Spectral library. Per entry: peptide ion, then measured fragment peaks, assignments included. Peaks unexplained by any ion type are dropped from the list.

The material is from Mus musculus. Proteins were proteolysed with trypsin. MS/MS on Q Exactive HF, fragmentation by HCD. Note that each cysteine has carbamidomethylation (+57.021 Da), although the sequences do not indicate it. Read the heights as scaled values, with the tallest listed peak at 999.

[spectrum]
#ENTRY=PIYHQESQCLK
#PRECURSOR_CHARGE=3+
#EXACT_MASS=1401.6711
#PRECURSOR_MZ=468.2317
   peak_mz  Rel. Int.        Ion
--------------------------------
   147.113        450         y1
   183.149        999         a2
   211.145        279         b2
   216.098        117    int. SQ
   256.137        106      b4^2+
   260.197        142         y2
   266.125        139    int. HQ
   273.135        325 int. YH-28
   301.130        598    int. YH
   320.167        260      b5^2+
   374.208        101         b3
   376.130         83   int. SQC
   384.688        121      b6^2+
   414.213        218   int. IYH
   420.229        348         y3
   428.206        109      b7^2+
   429.189        110   int. YHQ
   437.708        185   y7-18^2+
   462.556         96 precursor-17^3+
   483.270        176         a4
   506.239         84   y8-18^2+
   511.267        180         b4
   515.244        962      y8^2+
   531.261        147      y4-17
   548.285        119         y4
   588.263        241   y9-17^2+
   596.775        303      y9^2+
   635.319        508         y5
   644.806        124  y10-17^2+
   653.320        280     y10^2+
   746.352        110      y6-18
   764.363        460         y6
   874.409        125      y7-18
   875.395        412      y7-17
   892.421        637         y7
Conf.: high

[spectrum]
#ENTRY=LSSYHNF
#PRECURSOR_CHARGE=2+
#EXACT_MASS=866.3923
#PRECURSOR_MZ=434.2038
   peak_mz  Rel. Int.        Ion
--------------------------------
   173.129        903         a2
   183.113        135      b2-18
   201.124        497         b2
   263.102         89      y2-17
   280.130        130         y2
   370.151        303 int. SYH-18
   388.162        480   int. SYH
   400.161        127      y3-17
   415.173         82   int. YHN
   417.189        960         y3
   475.194        466  int. SSYH
   502.205        155  int. SYHN
   580.252        124         y4
   650.260         96      y5-17
   667.284        471         y5
   736.303         91      y6-18
   737.291        184      y6-17
   754.316        999         y6
Conf.: high

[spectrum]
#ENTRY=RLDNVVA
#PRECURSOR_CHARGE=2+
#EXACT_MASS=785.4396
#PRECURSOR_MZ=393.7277
   peak_mz  Rel. Int.        Ion
--------------------------------
   189.124        103         y2
   385.220        167         b3
   482.238         24      b4-17
   499.263        999         b4
   570.337        771         a5
   598.332        925         b5
   669.406         47         a6
   697.402         45         b6
Conf.: fairly high

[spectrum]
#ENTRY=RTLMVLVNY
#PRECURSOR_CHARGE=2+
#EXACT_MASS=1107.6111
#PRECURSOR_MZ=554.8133
   peak_mz  Rel. Int.        Ion
--------------------------------
   182.081        359         y1
   243.134        215   b4-17^2+
   279.097        244      y2-17
   296.125        214         y2
   502.280        112         b4
   573.354        162         a5
   601.350        732         b5
   686.438        357         a6
   714.434        999         b6
   785.508        499         a7
   813.501        516         b7
   899.549        112         a8
   927.545        305         b8
Conf.: high

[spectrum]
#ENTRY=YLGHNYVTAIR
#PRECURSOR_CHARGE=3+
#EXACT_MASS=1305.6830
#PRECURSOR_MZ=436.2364
   peak_mz  Rel. Int.        Ion
--------------------------------
   145.097         30 int. TA-28
   158.093         39      y1-17
   167.093        129 int. GH-28
   173.092         44    int. TA
   175.119        267         y1
   195.088        372    int. GH
   249.160        374         a2
   252.109         52    int. HN
   271.177        109      y2-17
   277.155         46         b2
   288.203        111         y2
   308.172         87   int. LGH
   309.131        126   int. GHN
   342.214         26      y3-17
   359.241        215         y3
   422.215         45  int. LGHN
   442.277         27      y4-18
   443.262         30      y4-17
   460.288        999         y4
   471.236         31         b4
   472.194         73  int. GHNY
   478.754         31   y8-17^2+
   487.264        131      y8^2+
   507.263         28   y9-17^2+
   515.776        113      y9^2+
   557.284         48         a5
   559.357        291         y5
   563.311         22  y10-18^2+
   568.251         39      b5-17
   572.317         75     y10^2+
   585.278        115         b5
   720.347         55         a6
   722.420        239         y6
   731.315         50      b6-17
   748.342        160         b6
   818.451         26      y7-18
   819.438         50      y7-17
   836.464        525         y7
Conf.: high